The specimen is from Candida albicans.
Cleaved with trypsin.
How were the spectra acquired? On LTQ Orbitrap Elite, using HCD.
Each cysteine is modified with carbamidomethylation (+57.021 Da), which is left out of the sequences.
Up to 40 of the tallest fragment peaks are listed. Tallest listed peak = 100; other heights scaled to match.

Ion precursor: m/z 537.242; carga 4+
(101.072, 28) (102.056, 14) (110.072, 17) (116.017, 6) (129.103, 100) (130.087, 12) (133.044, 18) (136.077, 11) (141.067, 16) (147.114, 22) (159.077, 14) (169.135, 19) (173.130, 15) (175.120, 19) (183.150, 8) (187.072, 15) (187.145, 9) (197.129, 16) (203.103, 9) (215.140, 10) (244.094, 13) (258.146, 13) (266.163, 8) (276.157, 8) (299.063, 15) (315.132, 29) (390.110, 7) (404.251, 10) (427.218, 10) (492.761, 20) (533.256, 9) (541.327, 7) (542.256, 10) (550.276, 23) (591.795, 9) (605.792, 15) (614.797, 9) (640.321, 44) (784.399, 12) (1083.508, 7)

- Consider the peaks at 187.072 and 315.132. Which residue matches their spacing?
  Gap 128.060: glutamine (Q), residue mass 128.059.

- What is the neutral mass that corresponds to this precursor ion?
  (m/z − 1.00728) × 4 = 2144.939 Da.

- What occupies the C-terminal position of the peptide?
  K = lysine.

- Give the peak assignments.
  101.072 imm. Q
102.056 imm. E
110.072 imm. H
129.103 y1-H2O
130.087 y1-NH3
133.044 imm. C(cam)
147.114 y1
159.077 a2
187.072 b2
258.146 y2-H2O
276.157 y2
315.132 b3
390.110 int(CND)
404.251 y3
492.761 y8++
550.276 y9++
605.792 y10-H2O++
614.797 y10++
784.399 y6

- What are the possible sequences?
  ADQLCNDTEN[Deamidated]SLNEHKEK
P(correct): 98%
Alternatives: none in contention

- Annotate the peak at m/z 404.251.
  mz=404.251; ion=y3; description=the last 3 residues (KEK), charge 1+

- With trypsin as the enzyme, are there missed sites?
  1, located after K16.